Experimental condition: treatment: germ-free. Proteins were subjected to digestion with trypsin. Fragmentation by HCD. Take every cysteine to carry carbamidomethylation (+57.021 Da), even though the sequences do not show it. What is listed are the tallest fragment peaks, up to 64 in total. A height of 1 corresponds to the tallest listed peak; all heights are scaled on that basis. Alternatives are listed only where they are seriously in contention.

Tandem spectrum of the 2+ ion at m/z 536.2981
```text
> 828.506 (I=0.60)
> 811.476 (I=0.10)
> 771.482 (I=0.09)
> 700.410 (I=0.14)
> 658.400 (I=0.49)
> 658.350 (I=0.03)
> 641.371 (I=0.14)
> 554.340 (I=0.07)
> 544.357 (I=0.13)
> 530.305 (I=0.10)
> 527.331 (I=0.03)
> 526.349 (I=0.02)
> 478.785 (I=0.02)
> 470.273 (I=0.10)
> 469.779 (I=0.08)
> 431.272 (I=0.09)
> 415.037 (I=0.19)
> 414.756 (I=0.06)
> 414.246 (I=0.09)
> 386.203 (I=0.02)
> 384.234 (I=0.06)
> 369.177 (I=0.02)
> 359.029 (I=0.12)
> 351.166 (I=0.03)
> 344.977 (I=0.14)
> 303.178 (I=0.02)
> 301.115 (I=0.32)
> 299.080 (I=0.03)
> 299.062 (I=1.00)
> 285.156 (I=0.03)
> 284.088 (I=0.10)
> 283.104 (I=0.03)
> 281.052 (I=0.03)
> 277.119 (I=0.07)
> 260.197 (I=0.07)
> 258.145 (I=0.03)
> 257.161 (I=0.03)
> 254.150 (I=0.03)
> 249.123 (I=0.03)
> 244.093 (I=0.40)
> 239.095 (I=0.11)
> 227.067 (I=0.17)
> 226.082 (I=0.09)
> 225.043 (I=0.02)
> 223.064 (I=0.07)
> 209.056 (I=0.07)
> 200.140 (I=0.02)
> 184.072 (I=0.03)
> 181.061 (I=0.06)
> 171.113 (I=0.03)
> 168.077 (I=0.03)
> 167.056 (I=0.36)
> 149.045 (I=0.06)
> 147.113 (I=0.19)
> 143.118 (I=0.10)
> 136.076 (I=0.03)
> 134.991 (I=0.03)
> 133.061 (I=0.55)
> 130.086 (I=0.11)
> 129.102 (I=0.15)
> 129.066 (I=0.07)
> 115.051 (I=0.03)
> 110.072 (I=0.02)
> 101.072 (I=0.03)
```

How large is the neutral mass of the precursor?
(m/z − 1.00728) × 2 = 1070.582 Da.

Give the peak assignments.
101.072 [imm Q], 129.102 [y1-H2O], 130.086 [y1-NH3], 143.118 [GI-CO internal], 147.113 [y1], 171.113 [GI internal], 226.082 [b2-H2O], 227.067 [b2-NH3], 244.093 [b2], 257.161 [y2-H2O], 258.145 [y2-NH3], 283.104 [b3-H2O], 284.088 [b3-NH3], 285.156 [GIN internal], 301.115 [b3], 384.234 [NIR internal], 414.246 [y3-NH3], 414.756 [y7++], 431.272 [y3], 470.273 [y8-NH3++], 478.785 [y8++], 526.349 [y4-H2O], 527.331 [y4-NH3], 544.357 [y4], 641.371 [y5-NH3], 658.400 [y5], 771.482 [y6], 811.476 [y7-NH3], 828.506 [y7]

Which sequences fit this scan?
1. DQGINIRQK (99%)